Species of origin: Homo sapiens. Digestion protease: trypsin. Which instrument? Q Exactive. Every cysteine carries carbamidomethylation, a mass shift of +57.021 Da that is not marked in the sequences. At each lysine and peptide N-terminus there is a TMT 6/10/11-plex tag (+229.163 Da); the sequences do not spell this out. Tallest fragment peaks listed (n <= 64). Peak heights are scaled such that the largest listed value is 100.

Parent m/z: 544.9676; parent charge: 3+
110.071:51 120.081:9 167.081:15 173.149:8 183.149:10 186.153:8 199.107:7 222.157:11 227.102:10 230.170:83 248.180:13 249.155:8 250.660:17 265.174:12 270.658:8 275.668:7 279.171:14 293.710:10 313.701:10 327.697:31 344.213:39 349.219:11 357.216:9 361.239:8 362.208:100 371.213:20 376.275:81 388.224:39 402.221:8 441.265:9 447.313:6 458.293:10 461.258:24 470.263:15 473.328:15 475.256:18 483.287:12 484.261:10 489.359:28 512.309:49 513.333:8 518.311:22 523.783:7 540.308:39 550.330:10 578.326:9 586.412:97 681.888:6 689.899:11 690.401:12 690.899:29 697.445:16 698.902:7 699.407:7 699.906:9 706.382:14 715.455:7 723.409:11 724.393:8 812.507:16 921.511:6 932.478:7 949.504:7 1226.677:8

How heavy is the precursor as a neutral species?
1631.881 Da; that is (m/z − 1.00728) times 3.

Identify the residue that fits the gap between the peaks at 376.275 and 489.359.
Spacing 113.084 -> leucine or isoleucine (L/I), residue mass 113.084.

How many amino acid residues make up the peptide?
The peptide is 10 residues long.

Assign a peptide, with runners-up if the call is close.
{"NRGPS[+79.9663]PEPLK": "99%"}

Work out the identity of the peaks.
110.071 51 unassigned
120.081 9 unassigned
167.081 15 unassigned
173.149 8 unassigned
183.149 10 unassigned
186.153 8 unassigned
199.107 7 int. PE-CO
222.157 11 unassigned
227.102 10 int. PE
230.170 83 cleaved tag
248.180 13 unassigned
249.155 8 unassigned
250.660 17 b2^2
265.174 12 unassigned
270.658 8 b3-NH3^2
275.668 7 unassigned
279.171 14 b3^2
293.710 10 y3^2
313.701 10 unassigned
327.697 31 b4^2
344.213 39 b1
349.219 11 unassigned
357.216 9 unassigned
361.239 8 unassigned
362.208 100 b5-H3PO4^2
371.213 20 unassigned
376.275 81 y1
388.224 39 unassigned
402.221 8 unassigned
441.265 9 y6-H3PO4^2
447.313 6 unassigned
458.293 10 unassigned
461.258 24 unassigned
470.263 15 unassigned
473.328 15 unassigned
475.256 18 b7-H3PO4^2
483.287 12 b2-NH3
484.261 10 unassigned
489.359 28 y2
512.309 49 precursor-H3PO4^3
513.333 8 unassigned
518.311 22 unassigned
523.783 7 b8-H3PO4^2
540.308 39 b3-NH3
550.330 10 unassigned
578.326 9 unassigned
586.412 97 y3
681.888 6 unassigned
689.899 11 unassigned
690.401 12 unassigned
690.899 29 unassigned
697.445 16 y4-H2O
698.902 7 unassigned
699.407 7 unassigned
699.906 9 unassigned
706.382 14 unassigned
715.455 7 y4
723.409 11 b5-H3PO4
724.393 8 unassigned
812.507 16 y5
921.511 6 unassigned
932.478 7 unassigned
949.504 7 b7-H3PO4
1226.677 8 unassigned

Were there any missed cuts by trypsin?
1, located after R2.

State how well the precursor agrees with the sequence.
Taking 544.9673 as the calculated m/z, the error equals +0.5 ppm.

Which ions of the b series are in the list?
b1, b2, b3 and b4.